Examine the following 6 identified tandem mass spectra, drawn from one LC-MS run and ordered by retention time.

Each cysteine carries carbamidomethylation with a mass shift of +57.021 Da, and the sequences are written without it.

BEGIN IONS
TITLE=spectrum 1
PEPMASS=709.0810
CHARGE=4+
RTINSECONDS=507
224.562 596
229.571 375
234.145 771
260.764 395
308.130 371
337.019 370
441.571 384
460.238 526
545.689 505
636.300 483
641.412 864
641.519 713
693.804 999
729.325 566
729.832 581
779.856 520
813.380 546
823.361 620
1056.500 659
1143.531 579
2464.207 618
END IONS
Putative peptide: IKPGASSTEESTSTADGASGSVHDTPESK - very likely
Order not shown by the fragments: I1-T12, G17-A18, G20-V22, H23-T25, P26-E27, S28-K29
Labelled peaks: 234.145 (y2); 460.238 (y4); 813.380 (y7); 1056.500 (y10); 1143.531 (y11); 636.300 (y13^2); 693.804 (y14^2); 729.325 (y15^2); 779.856 (y16^2); 823.361 (y17^2); 729.832 (y15^2+i)

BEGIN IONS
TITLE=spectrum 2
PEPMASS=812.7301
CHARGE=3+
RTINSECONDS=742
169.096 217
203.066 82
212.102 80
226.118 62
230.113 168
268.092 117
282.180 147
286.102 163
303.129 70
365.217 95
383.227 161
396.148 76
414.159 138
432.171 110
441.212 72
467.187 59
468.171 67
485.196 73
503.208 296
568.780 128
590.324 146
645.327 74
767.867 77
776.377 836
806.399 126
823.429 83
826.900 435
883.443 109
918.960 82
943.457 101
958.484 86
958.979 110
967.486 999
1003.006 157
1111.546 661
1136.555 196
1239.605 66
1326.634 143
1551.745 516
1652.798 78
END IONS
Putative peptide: DSTQAPAITPQSQPAHTDSSAAVR - near certain
Order not shown by the fragments: D1-S2, T3-Q4, P10-Q11, P14-A15, T17-D18, S19-R24
Labelled peaks: 590.324 (y6); 806.399 (y8); 943.457 (y9); 1111.546 (y11); 1239.605 (y12); 1326.634 (y13); 1551.745 (y15); 776.377 (y15^2); 1652.798 (y16); 826.900 (y16^2); 883.443 (y17^2); 918.960 (y18^2); 967.486 (y19^2); 1003.006 (y20^2); 203.066 (b2); 432.171 (b4); 503.208 (b5); 767.867 (y15-NH3^2); 958.484 (y19-H2O^2); 958.979 (y19-NH3^2); 286.102 (b3-H2O); 414.159 (b4-H2O); 485.196 (b5-H2O); 169.096 (int(AP)); 212.102 (int(TQ-H2O)); 226.118 (int(PQ)); 230.113 (int(TQ)); 282.180 (int(PAI)); 383.227 (int(PAIT))

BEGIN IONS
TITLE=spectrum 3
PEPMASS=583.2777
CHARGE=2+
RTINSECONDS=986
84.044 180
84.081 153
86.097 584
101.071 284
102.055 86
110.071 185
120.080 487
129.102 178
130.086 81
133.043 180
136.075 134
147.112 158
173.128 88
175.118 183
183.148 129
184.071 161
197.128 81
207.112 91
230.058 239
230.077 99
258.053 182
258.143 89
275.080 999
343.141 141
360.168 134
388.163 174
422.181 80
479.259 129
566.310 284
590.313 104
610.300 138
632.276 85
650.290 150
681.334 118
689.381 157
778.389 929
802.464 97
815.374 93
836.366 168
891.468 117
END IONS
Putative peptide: CNIPAMGFQK - near certain
Order not shown by the fragments: C1-N2, G7-Q9
Labelled peaks: 147.112 (y1); 479.259 (y4); 610.300 (y5); 681.334 (y6); 778.389 (y7); 891.468 (y8); 275.080 (b2); 388.163 (b3); 129.102 (y1-H2O); 130.086 (y1-NH3); 258.143 (y2-NH3); 258.053 (b2-NH3); 133.043 (a1); 360.168 (a3); 84.044 (imm Q-NH3); 84.081 (imm K-NH3); 86.097 (imm L/I); 101.071 (imm Q); 120.080 (imm F)

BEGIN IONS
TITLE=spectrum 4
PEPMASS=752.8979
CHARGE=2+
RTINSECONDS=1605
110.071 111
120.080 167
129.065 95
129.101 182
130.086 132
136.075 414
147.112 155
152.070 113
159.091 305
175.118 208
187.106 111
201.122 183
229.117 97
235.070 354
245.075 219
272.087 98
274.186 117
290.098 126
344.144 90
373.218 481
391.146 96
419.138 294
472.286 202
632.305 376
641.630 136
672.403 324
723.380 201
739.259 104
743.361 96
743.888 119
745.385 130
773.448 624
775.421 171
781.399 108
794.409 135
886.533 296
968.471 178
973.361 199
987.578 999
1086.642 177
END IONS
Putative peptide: SSDEVTLTSIVPTR - near certain
Order not shown by the fragments: S1-D3, S9-I10, P12-T13
Labelled peaks: 175.118 (y1); 373.218 (y3); 472.286 (y4); 672.403 (y6); 773.448 (y7); 886.533 (y8); 987.578 (y9); 1086.642 (y10); 290.098 (b3); 419.138 (b4); 272.087 (b3-H2O); 391.146 (a4); 743.888 (p-H2O^2); 201.122 (int(VT)); 229.117 (int(EV)); 245.075 (int(DE)); 344.144 (int(DEV))

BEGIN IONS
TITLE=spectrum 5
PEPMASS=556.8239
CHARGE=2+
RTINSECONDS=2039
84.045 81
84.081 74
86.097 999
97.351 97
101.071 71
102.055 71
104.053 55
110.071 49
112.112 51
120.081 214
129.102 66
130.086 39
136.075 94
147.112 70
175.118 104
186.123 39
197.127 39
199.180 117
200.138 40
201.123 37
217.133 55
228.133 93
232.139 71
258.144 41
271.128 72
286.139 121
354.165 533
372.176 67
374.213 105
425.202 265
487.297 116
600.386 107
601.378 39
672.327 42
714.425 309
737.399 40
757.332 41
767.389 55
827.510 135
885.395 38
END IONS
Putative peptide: GDIINLLAQR - near certain
Order not shown by the fragments: G1-I3, A8-Q9
Labelled peaks: 175.118 (y1); 374.213 (y3); 487.297 (y4); 600.386 (y5); 714.425 (y6); 827.510 (y7); 286.139 (b3); 258.144 (a3); 200.138 (int(IN-CO)); 228.133 (int(IN)); 84.045 (imm Q-NH3); 86.097 (imm L/I); 101.071 (imm Q)

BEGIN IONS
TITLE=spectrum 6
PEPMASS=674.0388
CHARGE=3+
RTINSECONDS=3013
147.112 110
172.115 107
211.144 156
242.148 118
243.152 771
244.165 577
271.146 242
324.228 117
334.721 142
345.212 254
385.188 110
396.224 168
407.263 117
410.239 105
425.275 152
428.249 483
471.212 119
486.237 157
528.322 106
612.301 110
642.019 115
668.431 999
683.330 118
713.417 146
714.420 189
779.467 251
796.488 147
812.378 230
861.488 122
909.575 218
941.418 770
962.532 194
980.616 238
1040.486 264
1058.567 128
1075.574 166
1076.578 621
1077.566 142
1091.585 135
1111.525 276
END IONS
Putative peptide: APAGVSEAEEVALQPLLTPK - near certain
Order not shown by the fragments: A1-V5, S6-E7, P15-L17
Labelled peaks: 147.112 (y1); 244.165 (y2); 345.212 (y3); 668.431 (y6); 334.721 (y6^2); 796.488 (y7); 909.575 (y8); 980.616 (y9); 396.224 (b5); 612.301 (b7); 683.330 (b8); 812.378 (b9); 941.418 (b10); 1040.486 (b11); 1111.525 (b12); 779.467 (y7-NH3); 211.144 (int(PL)); 242.148 (int(LQ)); 324.228 (int(PLL)); 410.239 (int(ALQP)); 425.275 (int(PLLT))

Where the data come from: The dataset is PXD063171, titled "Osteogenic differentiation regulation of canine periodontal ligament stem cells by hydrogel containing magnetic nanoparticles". The biological source of the sample is Canis lupus lupus. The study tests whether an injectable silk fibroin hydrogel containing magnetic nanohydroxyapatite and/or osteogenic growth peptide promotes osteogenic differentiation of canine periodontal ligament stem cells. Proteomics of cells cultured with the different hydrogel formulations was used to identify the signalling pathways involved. Proteins extracted in urea/TEAB with protease inhibitor (EasyPep kit), reduced with TCEP, alkylated with iodoacetamide, digested 3 h, cleaned up, dried and resuspended in 0.1% formic acid; analysed on a Q Exactive. Sample conditions: material: periodontal ligament stem cells. Proteins were digested with trypsin. These spectra were measured on Q Exactive.